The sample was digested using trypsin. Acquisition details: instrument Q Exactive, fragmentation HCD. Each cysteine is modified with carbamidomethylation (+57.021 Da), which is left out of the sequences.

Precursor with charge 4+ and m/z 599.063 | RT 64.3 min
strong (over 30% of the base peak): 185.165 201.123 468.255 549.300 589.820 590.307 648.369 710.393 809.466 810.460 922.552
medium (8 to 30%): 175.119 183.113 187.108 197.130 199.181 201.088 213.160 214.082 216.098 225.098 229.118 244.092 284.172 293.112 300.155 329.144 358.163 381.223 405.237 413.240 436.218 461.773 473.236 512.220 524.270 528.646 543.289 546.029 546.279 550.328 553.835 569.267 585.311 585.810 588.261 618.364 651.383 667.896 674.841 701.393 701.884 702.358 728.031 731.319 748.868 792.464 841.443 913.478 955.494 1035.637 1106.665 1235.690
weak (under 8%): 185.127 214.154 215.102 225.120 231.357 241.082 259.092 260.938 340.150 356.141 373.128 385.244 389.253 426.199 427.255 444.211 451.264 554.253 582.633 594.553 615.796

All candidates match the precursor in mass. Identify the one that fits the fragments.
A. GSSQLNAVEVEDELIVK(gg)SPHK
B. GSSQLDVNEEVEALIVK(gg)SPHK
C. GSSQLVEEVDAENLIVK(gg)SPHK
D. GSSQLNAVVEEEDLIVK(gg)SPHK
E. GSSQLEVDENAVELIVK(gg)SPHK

Best fit: B
Per candidate, the matched b and y ions number 11 for A, 16 for B, 10 for C, 11 for D and 11 for E.

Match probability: 99%
Marked peaks:
y6	809.47
y7	922.55
y5	710.39
y4	468.26
y9	1106.67
y3	381.22
y2	284.17
y8	1035.64
int(VEA)	300.16
y7(2+)	461.77
y9(2+)	553.84
y10(2+)	618.36
y10	1235.69
int(VEAL)	413.24
b3-H2O	214.08
int(EEV)	358.16
y6(2+)	405.24
y11(2+)	667.90
b6	588.26
int(DVN)	329.14
b5	473.24
int(SQLD)	444.21
int(EALI)	427.26
parent-H2O(4+)	594.55
int(EEV-H2O)	340.15